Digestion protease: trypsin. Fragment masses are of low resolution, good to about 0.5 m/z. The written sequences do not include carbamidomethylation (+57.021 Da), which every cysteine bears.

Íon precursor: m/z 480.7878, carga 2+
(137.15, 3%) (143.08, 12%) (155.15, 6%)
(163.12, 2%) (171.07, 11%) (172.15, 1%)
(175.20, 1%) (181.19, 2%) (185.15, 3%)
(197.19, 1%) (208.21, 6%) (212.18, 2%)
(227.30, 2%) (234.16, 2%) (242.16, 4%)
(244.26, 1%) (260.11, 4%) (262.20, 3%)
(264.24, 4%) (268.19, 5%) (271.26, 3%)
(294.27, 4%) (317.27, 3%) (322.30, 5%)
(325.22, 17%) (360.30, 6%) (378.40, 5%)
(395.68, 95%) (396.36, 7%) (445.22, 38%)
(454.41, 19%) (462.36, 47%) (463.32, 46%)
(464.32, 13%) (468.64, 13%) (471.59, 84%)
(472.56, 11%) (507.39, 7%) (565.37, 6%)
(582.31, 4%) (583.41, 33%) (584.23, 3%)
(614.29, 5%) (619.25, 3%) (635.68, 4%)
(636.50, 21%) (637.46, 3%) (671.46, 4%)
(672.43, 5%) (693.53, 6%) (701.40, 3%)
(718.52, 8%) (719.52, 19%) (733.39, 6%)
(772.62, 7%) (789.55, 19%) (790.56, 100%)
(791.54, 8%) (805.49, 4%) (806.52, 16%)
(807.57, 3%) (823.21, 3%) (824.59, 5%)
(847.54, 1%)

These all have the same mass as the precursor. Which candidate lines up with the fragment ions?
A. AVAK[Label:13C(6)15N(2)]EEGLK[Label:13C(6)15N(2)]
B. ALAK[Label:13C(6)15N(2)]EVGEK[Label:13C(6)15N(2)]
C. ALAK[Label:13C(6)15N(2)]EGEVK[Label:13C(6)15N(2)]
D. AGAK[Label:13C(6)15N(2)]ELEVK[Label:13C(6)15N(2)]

Answer A: AVAK[Label:13C(6)15N(2)]EEGLK[Label:13C(6)15N(2)]. b and y ions matched to peaks: 18 for A, 4 for B, 4 for C and 3 for D.

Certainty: near certain
Fragment annotation:
137.15,y1-18
143.08,a2
155.15,y1
171.07,b2
242.16,b3
268.19,y2
325.22,y3
378.40,b4
395.68,y7^2
445.22,y8^2
454.41,y4
471.59,precursor-18^2
507.39,b5
565.37,y5-18
583.41,y5
584.23,y5 M+1
636.50,b6
637.46,b6 M+1
693.53,b7
701.40,y6-18
719.52,y6
772.62,y7-18
789.55,b8-17
790.56,y7
791.54,y7 M+1
806.52,b8
807.57,b8 M+1